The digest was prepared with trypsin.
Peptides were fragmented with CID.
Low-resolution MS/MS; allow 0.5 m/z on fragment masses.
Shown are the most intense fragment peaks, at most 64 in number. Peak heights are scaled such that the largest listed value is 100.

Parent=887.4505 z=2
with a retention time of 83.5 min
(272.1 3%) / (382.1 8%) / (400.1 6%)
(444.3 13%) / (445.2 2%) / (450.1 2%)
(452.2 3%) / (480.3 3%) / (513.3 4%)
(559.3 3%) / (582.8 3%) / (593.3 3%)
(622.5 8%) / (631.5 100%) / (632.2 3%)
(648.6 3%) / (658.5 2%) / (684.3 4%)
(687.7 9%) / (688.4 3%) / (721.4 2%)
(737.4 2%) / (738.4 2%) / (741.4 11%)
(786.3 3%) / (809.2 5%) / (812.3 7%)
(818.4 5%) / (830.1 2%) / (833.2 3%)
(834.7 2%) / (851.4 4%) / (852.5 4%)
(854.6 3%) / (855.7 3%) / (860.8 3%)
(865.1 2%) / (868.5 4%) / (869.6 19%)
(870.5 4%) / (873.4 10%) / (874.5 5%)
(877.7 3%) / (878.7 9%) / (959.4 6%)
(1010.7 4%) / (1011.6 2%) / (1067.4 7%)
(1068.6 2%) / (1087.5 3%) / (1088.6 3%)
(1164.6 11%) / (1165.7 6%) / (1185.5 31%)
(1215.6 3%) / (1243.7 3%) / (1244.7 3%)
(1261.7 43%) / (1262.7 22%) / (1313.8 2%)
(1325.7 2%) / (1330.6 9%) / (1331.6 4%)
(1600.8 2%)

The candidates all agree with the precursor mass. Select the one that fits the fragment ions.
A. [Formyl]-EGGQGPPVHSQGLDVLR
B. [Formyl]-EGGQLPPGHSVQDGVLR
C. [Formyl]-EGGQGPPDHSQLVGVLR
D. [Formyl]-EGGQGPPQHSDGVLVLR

Choice B, [Formyl]-EGGQLPPGHSVQDGVLR. Matching b and y ions: 5 for A, 18 for B, 8 for C and 5 for D.

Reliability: probable
Annotated peaks: b3 272.1 | b4-H2O 382.1 | b4 400.1 | y4 444.3 | y4 iso1 445.2 | b5 513.3 | y5 559.3 | y11++ 582.8 | b6-NH3 593.3 | y12-H2O++ 622.5 | y12++ 631.5 | y13++ 687.7 | y8 873.4 | y8 iso1 874.5 | parent-H2O++ 878.7 | y9 1010.7 | y9 iso1 1011.6 | b11 1087.5 | y11 1164.6 | y11 iso1 1165.7 | b12 1215.6 | y12-H2O 1243.7 | y12-H2O iso1 1244.7 | y12 1261.7 | y12 iso1 1262.7 | b13 1330.6 | b13 iso1 1331.6